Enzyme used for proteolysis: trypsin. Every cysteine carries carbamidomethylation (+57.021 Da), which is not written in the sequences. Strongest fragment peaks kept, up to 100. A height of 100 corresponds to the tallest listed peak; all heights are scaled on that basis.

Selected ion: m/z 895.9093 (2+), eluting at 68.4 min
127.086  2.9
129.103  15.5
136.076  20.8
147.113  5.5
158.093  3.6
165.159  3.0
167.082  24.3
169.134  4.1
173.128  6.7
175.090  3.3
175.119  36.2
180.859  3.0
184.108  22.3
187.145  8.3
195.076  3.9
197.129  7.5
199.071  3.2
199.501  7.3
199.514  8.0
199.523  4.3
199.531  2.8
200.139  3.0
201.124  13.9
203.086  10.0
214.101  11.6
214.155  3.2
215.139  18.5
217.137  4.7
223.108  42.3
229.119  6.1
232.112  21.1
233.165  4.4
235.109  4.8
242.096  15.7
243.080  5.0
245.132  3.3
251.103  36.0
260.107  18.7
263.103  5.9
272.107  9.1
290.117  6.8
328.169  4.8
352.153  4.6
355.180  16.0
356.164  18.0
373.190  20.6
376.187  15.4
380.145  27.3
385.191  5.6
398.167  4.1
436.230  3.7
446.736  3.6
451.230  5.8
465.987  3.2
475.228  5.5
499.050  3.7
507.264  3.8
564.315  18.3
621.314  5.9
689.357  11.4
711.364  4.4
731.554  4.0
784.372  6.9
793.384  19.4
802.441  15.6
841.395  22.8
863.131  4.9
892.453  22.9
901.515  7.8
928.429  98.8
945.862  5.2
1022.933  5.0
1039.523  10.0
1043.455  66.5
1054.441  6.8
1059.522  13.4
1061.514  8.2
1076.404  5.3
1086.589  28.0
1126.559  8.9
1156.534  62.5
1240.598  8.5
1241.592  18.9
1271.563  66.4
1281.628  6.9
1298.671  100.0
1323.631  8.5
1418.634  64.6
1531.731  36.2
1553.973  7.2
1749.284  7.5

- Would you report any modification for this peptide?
  None.

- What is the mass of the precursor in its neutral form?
  1789.804 Da; that is (m/z − 1.00728) times 2.

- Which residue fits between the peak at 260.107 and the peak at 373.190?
  The gap comes to 113.083. The residue that fits is leucine or isoleucine (L/I), residue mass 113.084.

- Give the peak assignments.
  m/z 175.119: y1+
m/z 436.230: y3+
m/z 507.264: y4+
m/z 621.314: y5+
m/z 784.372: y6+
m/z 841.395: y7+
m/z 928.429: y8+
m/z 1043.455: y9+
m/z 1156.534: y10+
m/z 1271.563: y11+
m/z 1418.634: y12+
m/z 1531.731: y13+
m/z 260.107: b2+
m/z 373.190: b3+
m/z 158.093: y1-NH3+
m/z 242.096: b2-H2O+
m/z 243.080: b2-NH3+
m/z 355.180: b3-H2O+
m/z 356.164: b3-NH3+
m/z 232.112: a2+
m/z 201.124: internal DL-CO
m/z 217.137: internal ML-CO
m/z 229.119: internal DL
m/z 235.109: internal FD-CO
m/z 245.132: internal ML
m/z 263.103: internal FD
m/z 376.187: internal LFD
m/z 136.076: immonium Y

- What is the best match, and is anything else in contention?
  #1 QMLFDLDSGYNAFNR | 99%